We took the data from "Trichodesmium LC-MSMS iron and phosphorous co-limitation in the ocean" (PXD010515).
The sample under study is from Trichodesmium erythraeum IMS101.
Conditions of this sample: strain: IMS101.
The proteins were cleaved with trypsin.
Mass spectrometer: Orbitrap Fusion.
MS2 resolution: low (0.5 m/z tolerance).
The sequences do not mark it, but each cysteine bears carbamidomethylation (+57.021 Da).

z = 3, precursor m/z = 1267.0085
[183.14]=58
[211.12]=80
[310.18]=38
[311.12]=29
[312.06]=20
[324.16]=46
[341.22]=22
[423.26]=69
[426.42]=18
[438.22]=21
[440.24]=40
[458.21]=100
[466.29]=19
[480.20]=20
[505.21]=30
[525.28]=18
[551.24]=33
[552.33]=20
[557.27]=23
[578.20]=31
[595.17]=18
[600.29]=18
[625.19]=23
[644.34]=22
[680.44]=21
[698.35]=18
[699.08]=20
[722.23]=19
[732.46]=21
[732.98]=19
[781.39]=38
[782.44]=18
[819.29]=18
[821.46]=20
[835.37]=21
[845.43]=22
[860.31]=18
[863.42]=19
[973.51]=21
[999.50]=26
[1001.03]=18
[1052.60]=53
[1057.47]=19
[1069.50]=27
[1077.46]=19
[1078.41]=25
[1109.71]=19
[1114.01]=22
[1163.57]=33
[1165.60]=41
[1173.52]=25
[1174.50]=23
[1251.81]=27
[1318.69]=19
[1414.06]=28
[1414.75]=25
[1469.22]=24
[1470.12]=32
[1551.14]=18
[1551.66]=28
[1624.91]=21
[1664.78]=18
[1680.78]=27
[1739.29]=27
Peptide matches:
#1 IPIVQFFQAQANESLLHAQQAGEILTGLEGHPTLK	90%
Molecular formula: C172H272N46O51
Error: -1.8 ppm
Cleavages seen: 16 of 34
Taxon: Trichodesmium erythraeum
Observed mass: 3798.004 Da
Residues the ladder does not order: I1-P2, A9-S14, H17-A21, G22-I24, T26-L28, E29-G30, P32-K35
Peak identities:
- a2, 183.14
- b2, 211.12
- b3, 324.16
- b4, 423.26
- y4-H2O, 440.24
- y4, 458.21
- b5, 551.24
- y5, 595.17
- b6-H2O, 680.44
- b6, 698.35
- y14++, 732.98
- y7, 781.39
- y7 M+1, 782.44
- b7, 845.43
- b8, 973.51
- y19++, 1001.03
- y10, 1052.60
- y20++, 1057.47
- y21++, 1114.01
- y11, 1165.60
- y27++, 1414.06
- y28-NH3++ or y28-H2O++, 1469.22
- y29++, 1551.66
- y30++, 1624.91